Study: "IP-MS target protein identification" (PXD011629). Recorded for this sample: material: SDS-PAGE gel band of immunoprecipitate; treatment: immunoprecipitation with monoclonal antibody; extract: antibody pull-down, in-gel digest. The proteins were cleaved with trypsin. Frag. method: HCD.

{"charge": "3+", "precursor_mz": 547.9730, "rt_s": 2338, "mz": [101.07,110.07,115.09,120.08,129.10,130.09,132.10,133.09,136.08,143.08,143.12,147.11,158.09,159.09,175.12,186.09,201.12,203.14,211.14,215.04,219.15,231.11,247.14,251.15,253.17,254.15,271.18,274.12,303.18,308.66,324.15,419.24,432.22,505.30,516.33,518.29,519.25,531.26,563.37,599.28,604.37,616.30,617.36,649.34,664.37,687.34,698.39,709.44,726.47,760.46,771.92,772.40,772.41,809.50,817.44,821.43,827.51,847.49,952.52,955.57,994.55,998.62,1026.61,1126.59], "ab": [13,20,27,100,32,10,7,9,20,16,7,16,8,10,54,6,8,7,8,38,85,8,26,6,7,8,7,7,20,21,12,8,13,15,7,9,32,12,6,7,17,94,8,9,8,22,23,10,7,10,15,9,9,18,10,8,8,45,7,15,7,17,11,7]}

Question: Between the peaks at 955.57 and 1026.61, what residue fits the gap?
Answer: The two peaks differ by 71.04; this matches alanine (A), residue mass 71.04.

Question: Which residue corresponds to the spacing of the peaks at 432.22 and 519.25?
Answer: Gap: 87.03 | Match: serine (S) | Residue mass: 87.03

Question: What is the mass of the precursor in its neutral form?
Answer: Take the m/z, subtract 1.00728, multiply what remains by 3, and you get 1640.897 Da.

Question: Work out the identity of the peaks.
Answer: 175.12 [y1 +R], 303.18 [y3 +GA], 432.22 [y4 +E], 519.25 [y5 +S], 616.30 [y6 +P], 308.66 [y6²⁺], 687.34 [y7 +A], 1126.59 [y11], 698.39 [y13²⁺ +LR], 771.92 [y14²⁺ +F], 247.14 [b2 +VF], 516.33 [b4 +LR], 726.47 [b6 +PL], 827.51 [b7 +T], 955.57 [b8 +Q], 1026.61 [b9 +A], 158.09 [y1-NH3], 599.28 [y6-NH3], 709.44 [b6-NH3], 809.50 [b7-H2O], 505.30 [b9-NH3²⁺], 219.15 [a2], 998.62 [a9], 211.14 [int(PL)], 101.07 [Q immonium], 120.08 [F immonium]

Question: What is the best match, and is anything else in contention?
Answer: VFLRPLTQAPSEGAR
How sure: 99%

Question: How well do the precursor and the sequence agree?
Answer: Taking 547.9739 as the calculated m/z, the error equals -1.6 ppm.

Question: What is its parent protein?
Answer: DENN domain-containing protein 4B (DENND4B, O75064, Homo sapiens), residues 583 to 597.

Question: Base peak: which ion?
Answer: Assignment for m/z 120.08: F immonium, i.e. the immonium ion of phenylalanine.

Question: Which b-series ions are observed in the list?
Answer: b2, b4, b6, b7, b8 and b9.